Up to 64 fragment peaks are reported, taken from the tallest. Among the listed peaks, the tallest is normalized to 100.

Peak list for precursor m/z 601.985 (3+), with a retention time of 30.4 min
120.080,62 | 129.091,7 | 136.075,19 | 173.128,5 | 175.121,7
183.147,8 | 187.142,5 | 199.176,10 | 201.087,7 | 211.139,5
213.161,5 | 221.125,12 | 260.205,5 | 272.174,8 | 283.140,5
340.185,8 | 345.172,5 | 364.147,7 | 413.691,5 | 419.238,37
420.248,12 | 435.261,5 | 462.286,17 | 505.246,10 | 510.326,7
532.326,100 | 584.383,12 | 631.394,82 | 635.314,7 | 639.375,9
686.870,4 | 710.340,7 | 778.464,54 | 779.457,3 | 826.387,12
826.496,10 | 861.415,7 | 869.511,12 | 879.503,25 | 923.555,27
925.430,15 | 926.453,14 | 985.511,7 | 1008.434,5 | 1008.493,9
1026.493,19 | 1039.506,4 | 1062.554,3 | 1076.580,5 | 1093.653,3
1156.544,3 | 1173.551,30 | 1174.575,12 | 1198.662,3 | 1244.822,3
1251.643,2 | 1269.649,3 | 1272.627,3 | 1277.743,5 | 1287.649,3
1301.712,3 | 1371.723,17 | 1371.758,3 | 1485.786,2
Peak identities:
120.080 → imm F
136.075 → imm Y
175.121 → y1
213.161 → int. VL
272.174 → y2
364.147 → b3
413.691 → b7^2
419.238 → y3
532.326 → y4
631.394 → y5
778.464 → y6
826.387 → b7
879.503 → y7
925.430 → b8
1008.493 → b9-H2O
1026.493 → b9
1156.544 → b10-NH3
1173.551 → b10
1198.662 → y10
1272.627 → b11
Match: FDTNKGYVTFVLFPR
Estimated confidence: 99%
Other possibilities: none
Calculated mass: 1802.9356 Da
Share of listed intensity explained: 61%
Order not shown by the fragments: F1-T3, N4-K5, G6-Y7

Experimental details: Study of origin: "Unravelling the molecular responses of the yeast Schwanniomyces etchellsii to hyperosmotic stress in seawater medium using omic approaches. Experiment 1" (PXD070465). Recorded for this sample: organism: Schwanniomyces etchellsii; strain: CECT 11406; material: yeast cells. Cleavage enzyme: trypsin. What were the spectra measured on? TripleTOF 6600+.